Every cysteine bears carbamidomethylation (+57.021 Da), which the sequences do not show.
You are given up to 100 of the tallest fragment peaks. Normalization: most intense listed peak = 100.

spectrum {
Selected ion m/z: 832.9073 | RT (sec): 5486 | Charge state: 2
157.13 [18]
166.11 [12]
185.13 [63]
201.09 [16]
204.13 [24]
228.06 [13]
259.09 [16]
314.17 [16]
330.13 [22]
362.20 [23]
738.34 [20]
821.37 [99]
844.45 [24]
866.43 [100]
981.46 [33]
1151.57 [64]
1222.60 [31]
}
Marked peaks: 204.13 is y2, 362.20 is y4, 844.45 is y9, 981.46 is y10, 1151.57 is y12, 1222.60 is y13, 185.13 is b2, 314.17 is b3, 821.37 is b8, 157.13 is a2, 201.09 is internal AE, 259.09 is internal EE, 330.13 is internal AEE
Rank 1: LAEEAGIDPNSIAGTGK with a sodium ion in place of a proton (+21.982 Da) (unlocalised) (0.90)
Protein match: Dihydrolipoyllysine-residue succinyltransferase component of 2-oxoglutarate dehydrogenase complex (sucB, Q9I3D2)
Location: 120-136
Protein's organism: Pseudomonas aeruginosa

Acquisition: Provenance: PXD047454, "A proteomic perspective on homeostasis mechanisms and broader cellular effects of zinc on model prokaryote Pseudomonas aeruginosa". The sample derives from Pseudomonas aeruginosa PAO1. Cell pellets lysed in HEPES/SDS, benzonase, DTT/iodoacetamide, magnetic bead (SP3-like) clean-up, trypsin digestion; C18 nanoLC 240-min gradient on Q Exactive, DDA top10 and DIA 24 m/z windows. Proteins were digested with trypsin. For these measurements the instrument was Q Exactive.